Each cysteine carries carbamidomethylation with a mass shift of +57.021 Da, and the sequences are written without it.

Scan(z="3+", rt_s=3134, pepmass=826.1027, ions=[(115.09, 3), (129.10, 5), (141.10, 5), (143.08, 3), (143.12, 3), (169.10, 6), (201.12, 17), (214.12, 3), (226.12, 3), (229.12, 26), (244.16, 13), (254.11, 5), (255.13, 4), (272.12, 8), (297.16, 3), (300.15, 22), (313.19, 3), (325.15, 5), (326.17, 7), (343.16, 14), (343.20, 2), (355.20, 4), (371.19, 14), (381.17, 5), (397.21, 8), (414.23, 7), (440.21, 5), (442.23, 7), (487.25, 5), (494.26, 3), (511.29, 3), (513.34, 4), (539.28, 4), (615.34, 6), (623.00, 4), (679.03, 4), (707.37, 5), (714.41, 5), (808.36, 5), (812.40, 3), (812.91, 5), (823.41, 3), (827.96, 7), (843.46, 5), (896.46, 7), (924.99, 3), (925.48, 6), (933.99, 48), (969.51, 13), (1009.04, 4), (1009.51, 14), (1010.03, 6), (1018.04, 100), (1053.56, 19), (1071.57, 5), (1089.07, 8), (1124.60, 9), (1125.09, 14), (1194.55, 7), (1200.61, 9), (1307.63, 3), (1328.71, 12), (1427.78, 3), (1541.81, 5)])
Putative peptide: VEAAAPAPDINVKEEVEVKNEPK 99%
Modifications: none
Theoretical neutral mass: 2475.2857 Da
Matched intensity: 84%
Cleavages seen: 18 of 22
Observed mass: 2475.286 Da
Peak assignments:
1018.04	y18 2+
933.99	y16 2+
229.12	b2
300.15	b3
1053.56	y19 2+
201.12	a2
343.16	internal DIN
371.19	b4
1125.09	y21 2+ isotope
244.16	y2
969.51	y17 2+
1328.71	y11
1200.61	y10
1124.60	y21 2+
1089.07	y20 2+
397.21	internal APDI
272.12	internal EAA
827.96	y14 2+
442.23	b5
326.17	internal PDI
414.23	a5
615.34	y5
169.10	internal AP
141.10	internal AP-CO
440.21	internal PDIN
1541.81	y13
487.25	y4
707.37	b8
1071.57	y9
129.10	y1-H2O
381.17	internal PAPD
714.41	y6
254.11	internal EAA-H2O
843.46	y7
1009.04	y18-H2O 2+
539.28	b6
355.20	y3-H2O
1427.78	y12
924.99	y16-H2O 2+
143.08	internal AA
494.26	internal PAPDI
214.12	internal NV
115.09	internal AA-CO
343.20	a4

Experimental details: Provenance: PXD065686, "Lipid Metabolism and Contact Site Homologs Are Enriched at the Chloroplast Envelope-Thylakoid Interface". Sample: Lathyrus oleraceus. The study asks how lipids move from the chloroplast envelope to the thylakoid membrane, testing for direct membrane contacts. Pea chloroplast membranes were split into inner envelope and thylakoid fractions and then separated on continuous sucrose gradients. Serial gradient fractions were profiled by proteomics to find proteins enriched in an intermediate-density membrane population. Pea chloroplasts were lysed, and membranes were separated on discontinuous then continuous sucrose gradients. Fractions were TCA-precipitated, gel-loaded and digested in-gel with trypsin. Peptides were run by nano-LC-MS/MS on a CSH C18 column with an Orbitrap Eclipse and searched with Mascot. Conditions of this sample: material: chloroplast membrane fraction; extract: sucrose gradient membrane fraction, in-gel tryptic digest. The protease used was trypsin. The data come from Orbitrap Eclipse.